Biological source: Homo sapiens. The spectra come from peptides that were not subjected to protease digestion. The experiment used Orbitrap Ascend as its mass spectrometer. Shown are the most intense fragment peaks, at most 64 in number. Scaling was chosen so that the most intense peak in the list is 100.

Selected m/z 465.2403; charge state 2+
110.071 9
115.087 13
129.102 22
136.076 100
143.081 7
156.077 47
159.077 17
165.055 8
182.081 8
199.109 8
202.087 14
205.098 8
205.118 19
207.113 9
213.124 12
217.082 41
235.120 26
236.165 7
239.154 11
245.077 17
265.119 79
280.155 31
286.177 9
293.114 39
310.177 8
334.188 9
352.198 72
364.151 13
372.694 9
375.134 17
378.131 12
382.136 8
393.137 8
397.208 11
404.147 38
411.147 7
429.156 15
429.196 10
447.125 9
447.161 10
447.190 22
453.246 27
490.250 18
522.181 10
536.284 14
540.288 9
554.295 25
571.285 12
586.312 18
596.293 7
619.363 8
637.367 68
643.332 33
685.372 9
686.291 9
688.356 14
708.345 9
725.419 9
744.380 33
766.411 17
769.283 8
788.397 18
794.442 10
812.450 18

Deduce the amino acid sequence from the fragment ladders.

Precursor m/z = 465.2403, charge = 2+, neutral mass = 928.466 Da.

y series, C-terminal end first, starting from the mass of water plus a proton (19.018):
y1 156.077: +137.059 = H
y3 352.198: +196.121 = a mass that would fit P + V
y4 453.246: +101.048 = T
y6 637.367: +184.121 = a mass that would fit A + L/I
y7 766.411: +129.044 = E
Gap between the last y ion and the whole peptide (MH+): 163.06 = Y

In the b series, reading runs from the N-terminus and begins at a proton (1.007):
b2 293.114: +292.107 = a mass that would fit E + Y
b3 364.151: +71.037 = A

Given the precursor mass, the b ion at 364.151 and the y ion at 453.246 break bonds that are 113.08 apart: L/I

So far the sequence reads YEALT<gap 196.121>H, with masses in place of the unread parts. Mass does not tell L from I, so L stands for either.

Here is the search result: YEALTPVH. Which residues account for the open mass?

PV weighs 196.121, for the gap of 196.121.
Its calculated mass is 928.465 Da, and the precursor gives 928.466.

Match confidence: 99%
Fragment matches:
ion	m/z
immonium H	110.071
immonium Y	136.076
y1	156.077
a2	265.119
internal ALT	286.177
b2	293.114
y3-H2O	334.188
y3	352.198
b3	364.151
y4	453.246
y6-H2O	619.363
y6	637.367
y7	766.411